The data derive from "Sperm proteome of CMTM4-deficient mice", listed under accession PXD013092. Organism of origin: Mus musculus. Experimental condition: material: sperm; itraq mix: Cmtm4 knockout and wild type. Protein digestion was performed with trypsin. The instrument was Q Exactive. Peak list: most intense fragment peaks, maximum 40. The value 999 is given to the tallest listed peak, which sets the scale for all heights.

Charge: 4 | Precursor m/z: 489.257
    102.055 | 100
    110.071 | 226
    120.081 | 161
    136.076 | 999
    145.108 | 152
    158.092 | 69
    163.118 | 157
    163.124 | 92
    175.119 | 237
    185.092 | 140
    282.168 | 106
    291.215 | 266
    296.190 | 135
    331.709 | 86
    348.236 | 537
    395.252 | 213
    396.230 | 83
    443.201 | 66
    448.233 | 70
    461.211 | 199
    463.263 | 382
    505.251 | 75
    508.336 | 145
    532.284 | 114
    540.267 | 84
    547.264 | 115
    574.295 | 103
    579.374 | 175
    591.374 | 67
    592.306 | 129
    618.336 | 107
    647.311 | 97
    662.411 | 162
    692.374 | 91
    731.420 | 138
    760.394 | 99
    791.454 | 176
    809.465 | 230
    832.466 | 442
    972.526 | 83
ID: [iTRAQ4plex]-HIIATEYLNYEDGK[iTRAQ4plex]
Chance of being right: 0.99
Modifications: an iTRAQ 4-plex tag on the N-terminus and an iTRAQ 4-plex tag on K14; Elemental formula: C83[13C]6H136N20[15N]2O27; Monoisotopic mass: 1953.0087 Da; Intensity explained: 61%; Protein match: Methionine--tRNA ligase, cytoplasmic (Mars1, Q68FL6); Measured neutral mass: 1952.999 Da
Identified fragments: immonium E (102.055), immonium H (110.071), immonium Y (136.076), tag ion (145.108), b1 (282.168), y1 (291.215), b5-18^2+ (331.709), y2 (348.236), b2 (395.252), b6-18^2+ (396.230), y3 (463.263), b3 (508.336), y4-18 (574.295), b4 (579.374), y4 (592.306), b5-18 (662.411), b6-18 (791.454), b6 (809.465), b7 (972.526)